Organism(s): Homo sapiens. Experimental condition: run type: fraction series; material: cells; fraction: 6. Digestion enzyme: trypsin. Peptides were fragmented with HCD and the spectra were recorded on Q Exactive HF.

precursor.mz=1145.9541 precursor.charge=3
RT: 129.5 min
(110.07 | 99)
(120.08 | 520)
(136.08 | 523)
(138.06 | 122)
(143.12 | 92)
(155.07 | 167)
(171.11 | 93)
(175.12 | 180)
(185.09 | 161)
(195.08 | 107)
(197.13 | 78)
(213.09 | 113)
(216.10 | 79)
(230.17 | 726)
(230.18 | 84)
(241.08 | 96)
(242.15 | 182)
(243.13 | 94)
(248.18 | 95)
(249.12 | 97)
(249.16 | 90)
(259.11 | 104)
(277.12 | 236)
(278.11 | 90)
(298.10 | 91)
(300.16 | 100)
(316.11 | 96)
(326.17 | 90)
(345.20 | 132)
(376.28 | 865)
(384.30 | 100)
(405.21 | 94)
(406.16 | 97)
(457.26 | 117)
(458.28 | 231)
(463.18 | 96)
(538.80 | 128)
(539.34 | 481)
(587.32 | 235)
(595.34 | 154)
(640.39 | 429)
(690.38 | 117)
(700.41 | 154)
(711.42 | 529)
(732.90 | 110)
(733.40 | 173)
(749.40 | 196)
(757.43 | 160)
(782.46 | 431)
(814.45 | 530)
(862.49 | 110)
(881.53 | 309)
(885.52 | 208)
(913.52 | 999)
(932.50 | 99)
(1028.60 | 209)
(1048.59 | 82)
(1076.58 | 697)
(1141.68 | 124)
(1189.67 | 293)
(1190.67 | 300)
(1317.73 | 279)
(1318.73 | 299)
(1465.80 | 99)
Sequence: [TMT6plex]-LDELGGVYLQFEEGLETTALFVAATYK[TMT6plex]
How sure: near certain
Modifications: a TMT 6/10/11-plex tag on the N-terminus and a TMT 6/10/11-plex tag on K27; Chemical formula: C154[13C]8H249N31[15N]2O48; Mass error: +4.0 ppm; Matched intensity: 78%; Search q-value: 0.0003; Precursor neutral mass: 3434.840 Da; Residues whose order the peaks leave open: L1-D2, F11-A19
Labelled peaks:
913.52  b7
376.28  y1
230.17  cleaved tag
1076.58  b8
814.45  b6
711.42  y4
136.08  imm(Y)
120.08  imm(F)
539.34  y2
782.46  y5
640.39  y3
881.53  y6
1190.67  b9 isotope
1318.73  b10 isotope
1189.67  b9
1317.73  b10
277.12  int(FE)
587.32  b3
458.28  b2
1028.60  y7
885.52  a7
242.15  int(LQ)
757.43  b5
700.41  b4
1141.68  y8
259.11  int(FE-H2O)
300.16  int(ELG)
249.12  int(FE-CO)
406.16  int(FEE)
316.11  int(EEG)
463.18  int(FEEG)
243.13  int(EL)
405.21  int(YLQ)
171.11  int(LG)
143.12  int(LG-CO)
298.10  int(EEG-H2O)
1048.59  a8